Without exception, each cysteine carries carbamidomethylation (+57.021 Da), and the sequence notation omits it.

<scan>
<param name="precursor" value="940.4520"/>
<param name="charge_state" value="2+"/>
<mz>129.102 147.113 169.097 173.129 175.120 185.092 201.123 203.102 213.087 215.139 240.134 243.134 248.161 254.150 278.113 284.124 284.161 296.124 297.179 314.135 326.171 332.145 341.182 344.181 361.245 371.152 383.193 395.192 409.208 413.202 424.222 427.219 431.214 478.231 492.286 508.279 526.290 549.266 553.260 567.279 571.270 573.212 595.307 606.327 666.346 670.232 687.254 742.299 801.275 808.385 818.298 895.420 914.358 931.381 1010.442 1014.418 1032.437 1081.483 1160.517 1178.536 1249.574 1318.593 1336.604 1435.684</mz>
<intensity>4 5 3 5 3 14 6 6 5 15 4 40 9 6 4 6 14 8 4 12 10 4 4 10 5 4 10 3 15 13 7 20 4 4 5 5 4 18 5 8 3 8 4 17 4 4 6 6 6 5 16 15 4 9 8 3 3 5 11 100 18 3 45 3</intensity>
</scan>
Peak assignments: y1 147.11 | y2 248.16 | y3 361.25 | y4 492.29 | y5 606.33 | y7 808.39 | y8 895.42 | y9 1010.44 | y10 1081.48 | y11 1178.54 | y12 1249.57 | y13 1336.60 | y14 1435.68 | b2 243.13 | b3 344.18 | y1-H2O 129.10 | y11-H2O 1160.52 | y13-H2O 1318.59 | b3-H2O 326.17 | b4-H2O 427.22 | b5-H2O 526.29 | a2 215.14 | AP internal 169.10 | TV-CO internal 173.13 | TT-H2O internal 185.09 | TV internal 201.12 | TT internal 203.10 | APA internal 240.13 | PAD internal 284.12 | ETT-H2O internal 314.14 | ETT internal 332.15 | ETTV internal 431.21 | PADSSD internal 573.21
Top candidate: IETTVSAPADSSDNMITK (0.99)
Modifications: none
Calculated mass: 1878.8881 Da
Intensity explained: 67%
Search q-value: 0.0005
Precursor neutral mass: 1878.889 Da

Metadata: Species listed for the study: Spodoptera frugiperda and Trichoplusia ni. Experimental condition: strain: Sf21; material: cells; extract: tryptic peptides, high pH reversed-phase prefractionated; method: MaxQuant Andromeda peak list, HCD FTMS. Protease used: trypsin. Peaks come from MaxQuant's processed lists, in which most multiply charged fragments are given as 1+.